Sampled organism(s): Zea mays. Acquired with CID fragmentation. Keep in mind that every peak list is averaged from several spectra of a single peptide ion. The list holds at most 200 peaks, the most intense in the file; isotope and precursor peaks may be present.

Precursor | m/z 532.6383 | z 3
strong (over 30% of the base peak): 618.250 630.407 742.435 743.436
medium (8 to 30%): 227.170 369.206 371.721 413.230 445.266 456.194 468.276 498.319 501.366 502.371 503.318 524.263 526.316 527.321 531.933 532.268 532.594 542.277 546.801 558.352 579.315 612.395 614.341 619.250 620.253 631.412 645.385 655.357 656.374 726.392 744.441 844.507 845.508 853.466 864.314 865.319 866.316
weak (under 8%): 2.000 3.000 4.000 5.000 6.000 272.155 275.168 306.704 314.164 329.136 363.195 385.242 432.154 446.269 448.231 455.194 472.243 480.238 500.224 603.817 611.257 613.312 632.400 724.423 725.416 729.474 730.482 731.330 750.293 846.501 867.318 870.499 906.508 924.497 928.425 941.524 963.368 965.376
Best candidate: LIADIEAQPSIAVQK
Match confidence: very strong
PTMs: none | Calculated monoisotopic mass: 1594.8930 Da | Intensity explained: 43% | Order not fixed by the main ion series: A3-D4, A12-V13, Q14-K15
Ions assigned:
742.435	y7
743.436	y7 iso1
655.357	b6
853.466	y8-NH3
445.266	y4
468.276	PSIAV internal
645.385	y6
558.352	y5
498.319	a5
726.392	b7
369.206	PSIA internal
744.441	y7 iso2
413.230	b4
227.170	b2
371.721	y7^2
526.316	b5
446.269	y4 iso1
725.416	y7-NH3
275.168	y2
870.499	y8
385.242	a4
941.524	y9
924.497	y9-NH3
272.155	SIA internal
724.423	y7-H2O
314.164	IEA internal
329.136	EAQ internal